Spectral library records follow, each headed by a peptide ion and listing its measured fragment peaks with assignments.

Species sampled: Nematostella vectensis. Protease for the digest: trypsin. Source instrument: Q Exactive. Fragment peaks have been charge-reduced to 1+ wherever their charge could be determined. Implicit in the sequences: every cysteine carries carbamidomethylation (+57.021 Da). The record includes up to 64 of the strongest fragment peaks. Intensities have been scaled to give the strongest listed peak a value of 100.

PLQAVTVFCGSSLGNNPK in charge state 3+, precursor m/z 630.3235
87.056 9 N immonium
87.100 8
101.071 15 Q immonium
102.055 9
104.053 8
110.072 32
120.081 100 F immonium
129.102 64 y1-H2O
130.086 12 y1-NH3
133.043 29 C(cam) immonium
136.076 34
145.061 16
147.113 27 y1
157.134 12
159.092 10
165.102 10
171.076 10
173.128 20
175.119 39
183.149 12 a2
185.129 11
197.128 9
199.180 17
201.123 18
211.144 8 b2
214.083 10
215.139 11
218.059 38
226.155 10 y2-H2O
227.176 8
240.134 25
242.150 28
244.166 46 y2
272.136 22
288.203 24
297.120 9
298.212 8
315.130 11
331.143 21
339.203 16 b3
341.215 9
345.213 40
368.156 20
371.203 9
386.166 18
404.179 11
410.240 15 b4
509.309 10 b5
529.273 29 y5
592.345 20 b6-H2O
610.354 13 b6
612.350 10
613.349 13
642.354 13 y6
661.373 20
691.414 13 b7-H2O
729.388 11 y7
741.485 20
742.491 28
767.442 70
854.574 12
855.574 21
873.440 20 y9
926.616 9
How sure: 99%

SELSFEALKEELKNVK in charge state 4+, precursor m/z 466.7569
129.102 30 y1-H2O
130.086 8 y1-NH3
132.102 4
136.076 15
143.118 6
144.065 6
147.113 13 y1
150.058 4
154.050 24
157.133 4
159.092 7
159.113 4
171.077 23
173.056 8
173.129 17 internal LS-CO
185.165 4
189.087 66 a2
197.128 7
201.087 4 internal EA
201.123 12 internal LS
207.113 40 internal SF-CO
212.103 6
215.139 7
217.082 39 b2
235.108 14 internal SF
237.123 10
242.186 5 internal LK
246.181 5 y2
249.123 8 internal FE-CO
277.118 10 internal FE
295.165 9
319.110 5
343.198 3 y3-NH3
348.155 9 internal FEA
360.224 11 y3
364.149 6 internal SFE
435.186 5 internal SFEA
488.319 7 y4
500.270 3 internal LKEE
521.218 4
588.336 4
589.338 7
598.394 7
601.402 14 y5
620.288 3
634.390 3
669.359 7
701.420 7
702.422 11
730.447 5 y6
841.476 7 y7-H2O
859.486 22 y7
987.585 31 y8
1100.670 19 y9
1171.704 53 y10
1282.732 25 y11-H2O
1300.745 61 y11
1388.734 3
1430.806 4
1447.813 71 y12
1517.820 7 y13-NH3
1534.845 100 y13
1544.831 6
1647.929 6 y14
How sure: 99%

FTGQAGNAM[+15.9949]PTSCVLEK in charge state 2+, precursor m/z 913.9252
129.102 7 y1-H2O
130.086 5 y1-NH3
138.054 3
140.047 2
147.113 10 y1
176.107 10
186.087 9 internal GQ
221.128 12 a2
240.134 4
243.109 5 internal AGN
249.124 19 b2
257.124 6 internal GQA
258.146 9 y2-H2O
266.079 6
276.155 9 y2
284.089 5
287.133 17 internal TGQ
297.118 2
314.146 2 internal GQAG
323.169 8
358.171 5 internal TGQA
379.210 4
389.186 3
389.238 15 y3
416.196 2 b4-H2O
425.179 4
434.203 9 b4
460.223 7 internal SCVL
470.202 4
488.309 6 y4
505.240 5 b5
517.242 3
527.221 4
537.303 5
545.239 7 b6-NH3
607.307 4
636.370 5
648.337 5 y5
659.282 6 b7-NH3
712.304 6
730.309 7 b8-NH3
735.369 10 y6
747.343 3 b8
751.387 4
787.359 7
849.408 4
850.415 12
872.497 23
876.366 3 b9-H2O
898.472 8
933.470 100 y8
1016.508 13 y9-CH4SO
1065.554 7
1080.502 22 y9
1087.549 9 y10-CH4SO
1151.541 7 y10
1152.567 10
1258.612 19 y12-CH4SO
1265.592 4 y11
1322.601 19 y12
1324.632 4
1329.646 15 y13-CH4SO
1393.651 13 y13
1723.918 3
How sure: 99%

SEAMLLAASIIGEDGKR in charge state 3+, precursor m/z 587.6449
126.055 14
129.102 14
136.076 67
147.112 7
154.050 9
155.082 7
157.097 19
157.133 10
171.077 15
175.089 7
175.119 17 y1
185.128 8
189.087 43 a2
190.082 6
199.180 9
201.123 10
203.085 14
205.101 22
217.082 52 b2
217.135 10
227.175 7
233.095 24
235.121 4
235.144 55
245.130 9
253.129 16
263.139 27
267.149 7
274.119 8
283.143 6
288.119 34 b3
298.213 6 internal LLA
316.169 15 internal AML
325.187 9
360.234 12 y3
375.235 8
398.703 24
472.238 10
490.262 9
531.284 7
544.279 8
558.803 14 y11^2
619.305 20
661.326 45 y6
699.348 4
717.856 6
737.406 7 y14^2
744.439 6
766.372 38
773.417 14
774.410 47 y7
796.396 20
874.460 12
887.490 13 y8
913.440 82
943.463 7
974.530 31 y9
1045.560 30 y10
1076.510 13
1093.518 8
1116.603 29 y11
1229.688 22 y12
1342.762 20 y13
1758.911 100
How sure: 99%

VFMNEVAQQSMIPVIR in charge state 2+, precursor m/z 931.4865
129.102 12
136.076 12
150.300 3
159.092 5
175.119 15 y1
185.092 5
200.098 2
219.149 7 a2
244.093 4 internal NE
244.165 3
246.090 4 internal MN
247.144 16 b2
251.150 5
253.567 5
296.002 3
343.160 11 internal NEV
352.254 3
375.132 5 internal MNE
475.203 3 b4-NH3
484.324 100 y4
558.292 4
576.252 5
597.406 5 y5
604.241 4 b5-NH3
621.266 12 b5
709.750 3
728.439 4 y6
766.404 4
815.480 23 y7
913.473 6
914.458 5
926.505 4 y8-NH3
943.537 16 y8
966.474 4
981.448 3
987.658 3
1032.529 3
1071.594 27 y9
1097.599 4
1142.639 50 y10
1196.630 18
1241.703 29 y11
1370.745 3 y12
1484.782 5 y13
1591.788 3
1592.840 6
1593.806 5
1594.835 6
1610.803 5
1667.446 4
1861.932 41
How sure: 99%